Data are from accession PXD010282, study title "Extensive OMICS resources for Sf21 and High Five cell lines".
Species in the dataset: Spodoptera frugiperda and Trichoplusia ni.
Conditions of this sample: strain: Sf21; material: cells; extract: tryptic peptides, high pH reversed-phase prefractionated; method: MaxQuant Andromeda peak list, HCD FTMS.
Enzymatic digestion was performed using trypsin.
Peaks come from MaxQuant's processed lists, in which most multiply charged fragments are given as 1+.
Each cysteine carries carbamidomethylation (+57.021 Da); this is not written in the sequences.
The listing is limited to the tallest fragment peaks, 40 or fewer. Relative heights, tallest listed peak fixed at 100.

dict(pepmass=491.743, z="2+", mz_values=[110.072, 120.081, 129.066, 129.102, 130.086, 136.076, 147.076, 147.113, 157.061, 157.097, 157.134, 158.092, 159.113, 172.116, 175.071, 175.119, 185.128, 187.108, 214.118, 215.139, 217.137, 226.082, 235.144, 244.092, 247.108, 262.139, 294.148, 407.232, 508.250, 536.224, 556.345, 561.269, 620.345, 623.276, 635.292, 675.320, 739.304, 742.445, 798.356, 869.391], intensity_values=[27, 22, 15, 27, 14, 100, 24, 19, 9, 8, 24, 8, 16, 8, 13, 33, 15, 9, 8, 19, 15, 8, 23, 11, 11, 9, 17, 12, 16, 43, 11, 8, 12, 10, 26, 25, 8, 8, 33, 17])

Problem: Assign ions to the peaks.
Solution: imm(Y) = 136.076 | a2 = 157.134 | y1-NH3 = 158.092 | int. VS-CO = 159.113 | y1 = 175.119 | b2 = 185.128 | int. VS = 187.108 | y4 = 536.224 | y5 = 635.292 | y6 = 798.356 | y7 = 869.391

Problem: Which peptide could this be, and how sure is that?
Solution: LAYVSCNR [firm]

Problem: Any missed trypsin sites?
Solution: No, none.

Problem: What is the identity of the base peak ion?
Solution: m/z 136.076: imm(Y), the immonium ion of tyrosine.